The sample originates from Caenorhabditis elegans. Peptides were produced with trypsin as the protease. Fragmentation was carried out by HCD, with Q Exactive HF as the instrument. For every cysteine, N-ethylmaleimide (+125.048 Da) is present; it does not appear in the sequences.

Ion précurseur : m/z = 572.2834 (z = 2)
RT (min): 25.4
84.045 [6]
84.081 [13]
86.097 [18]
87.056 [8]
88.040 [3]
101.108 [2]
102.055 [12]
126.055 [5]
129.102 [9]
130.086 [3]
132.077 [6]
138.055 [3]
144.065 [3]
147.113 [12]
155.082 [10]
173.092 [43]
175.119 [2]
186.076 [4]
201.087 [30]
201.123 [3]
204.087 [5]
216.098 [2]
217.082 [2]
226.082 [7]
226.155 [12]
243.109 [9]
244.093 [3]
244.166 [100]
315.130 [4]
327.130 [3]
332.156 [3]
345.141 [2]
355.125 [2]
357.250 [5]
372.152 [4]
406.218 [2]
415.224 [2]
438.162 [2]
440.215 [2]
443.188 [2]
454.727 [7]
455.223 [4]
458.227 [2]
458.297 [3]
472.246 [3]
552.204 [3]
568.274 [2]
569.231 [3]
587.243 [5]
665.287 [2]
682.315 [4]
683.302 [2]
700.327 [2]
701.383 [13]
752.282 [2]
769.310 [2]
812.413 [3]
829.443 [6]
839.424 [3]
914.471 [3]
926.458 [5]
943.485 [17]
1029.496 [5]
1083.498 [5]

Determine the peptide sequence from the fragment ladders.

The precursor at m/z 572.2834, charge 2+, has a neutral mass of 1142.552 Da.

y fragments, read from the C-terminus, starting with one water and one proton (19.018):
y1 147.113: +128.095 = K
y2 244.166: +97.053 = P
y3 357.250: +113.084 = L/I
y4 458.297: +101.047 = T
y6 701.383: +243.086 = a gap, perhaps D + Q, or E + N, or G + W
y7 829.443: +128.060 = Q
y8 943.485: +114.042 = N
How far from the last y ion to MH+? 200.07 = a gap, perhaps A + E

b series, read from the N-terminus, starting from a proton (1.007):
b2 201.087: +200.080 = a gap, perhaps A + E
b3 315.130: +114.043 = N
b4 443.188: +128.058 = Q

These singly charged ions give only part of the sequence: [200.080]NQ[243.086]TLPK. I and L are not distinguished.

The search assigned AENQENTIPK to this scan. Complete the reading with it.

200.080 Da is AE, whose residues add up to 200.080.
243.086 Da is EN, whose residues add up to 243.086.
The whole peptide comes to 1142.557 Da, against 1142.552 measured.

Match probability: 99%
Marked peaks: 244.166 [y2]; 173.092 [a2]; 201.087 [b2]; 86.097 [L/I immonium]; 943.485 [y8]; 84.081 [K-NH3 immonium]; 701.383 [y6]; 102.055 [E immonium]; 147.113 [y1]; 226.155 [y2-H2O]; 129.102 [y1-H2O]; 243.109 [NQ internal]; 87.056 [N immonium]; 226.082 [EN-H2O internal]; 829.443 [y7]; 84.045 [E-H2O immonium]; 926.458 [y8-NH3]; 357.250 [y3]; 315.130 [b3]; 372.152 [ENQ internal]; 472.246 [y8++]; 130.086 [y1-NH3]; 812.413 [y7-NH3]; 458.297 [y4]; 244.093 [EN internal]; 327.130 [ENT-H2O internal]; 345.141 [ENT internal]; 101.108 [K immonium]; 406.218 [y7-H2O++]; 443.188 [b4]; 415.224 [y7++]; 216.098 [NT internal]; 458.227 [ENTI internal]; 769.310 [b7-H2O]